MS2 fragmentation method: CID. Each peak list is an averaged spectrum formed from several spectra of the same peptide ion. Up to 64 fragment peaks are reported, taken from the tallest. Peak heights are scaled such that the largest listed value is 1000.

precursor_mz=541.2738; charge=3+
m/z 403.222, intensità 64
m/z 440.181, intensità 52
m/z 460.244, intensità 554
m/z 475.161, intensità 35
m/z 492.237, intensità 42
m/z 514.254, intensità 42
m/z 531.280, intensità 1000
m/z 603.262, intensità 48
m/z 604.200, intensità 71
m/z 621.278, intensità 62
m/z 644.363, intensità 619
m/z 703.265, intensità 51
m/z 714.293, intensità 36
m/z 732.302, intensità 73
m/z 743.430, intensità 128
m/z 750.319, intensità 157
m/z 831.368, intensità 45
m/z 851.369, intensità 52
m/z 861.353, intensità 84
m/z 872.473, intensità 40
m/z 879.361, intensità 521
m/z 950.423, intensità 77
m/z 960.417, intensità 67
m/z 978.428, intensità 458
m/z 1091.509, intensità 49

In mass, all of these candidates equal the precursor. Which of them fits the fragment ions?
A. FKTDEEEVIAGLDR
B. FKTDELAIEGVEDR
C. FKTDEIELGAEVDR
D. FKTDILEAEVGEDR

Candidate A: FKTDEEEVIAGLDR.

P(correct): 99%
Matched peaks: 531.280 [y5], 644.363 [y6], 460.244 [y4], 879.361 [b7], 978.428 [b8], 750.319 [b6], 743.430 [y7], 861.353 [b7-H2O], 950.423 [a8], 732.302 [b6-H2O], 960.417 [b8-H2O], 403.222 [y3], 621.278 [b5], 851.369 [a7], 440.181 [b7^2], 1091.509 [b9], 603.262 [b5-H2O], 514.254 [y5-NH3], 492.237 [b4], 872.473 [y8], 475.161 [internal-TDEE]